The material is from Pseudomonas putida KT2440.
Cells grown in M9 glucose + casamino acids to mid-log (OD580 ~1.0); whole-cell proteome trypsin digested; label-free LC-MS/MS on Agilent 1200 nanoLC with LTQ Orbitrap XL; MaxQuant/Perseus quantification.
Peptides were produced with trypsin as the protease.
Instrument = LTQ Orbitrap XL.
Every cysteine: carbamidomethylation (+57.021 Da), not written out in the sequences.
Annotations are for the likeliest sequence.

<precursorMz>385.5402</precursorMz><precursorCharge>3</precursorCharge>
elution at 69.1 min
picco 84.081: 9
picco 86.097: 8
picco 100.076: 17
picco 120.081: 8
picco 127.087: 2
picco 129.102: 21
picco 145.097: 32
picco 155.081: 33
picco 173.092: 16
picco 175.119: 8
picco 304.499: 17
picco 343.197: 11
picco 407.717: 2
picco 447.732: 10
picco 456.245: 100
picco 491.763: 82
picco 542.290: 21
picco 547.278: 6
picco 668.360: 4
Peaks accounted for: 456.245 is y7²⁺, 491.763 is y8²⁺, 155.081 is b2-H2O, 145.097 is a2, 542.290 is y9²⁺, 304.499 is y7³⁺, 173.092 is b2, 343.197 is y5²⁺, 447.732 is y7-NH3²⁺, 175.119 is y1, 668.360 is y5-NH3, 407.717 is y6²⁺
Best hit: ATAPEWARPR
Confidence in the match: very strong
Modified residues: none
Monoisotopic mass: 1153.5992 Da
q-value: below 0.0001
Protein's organism: Pseudomonas putida
Stretches of unproven order: W6-P9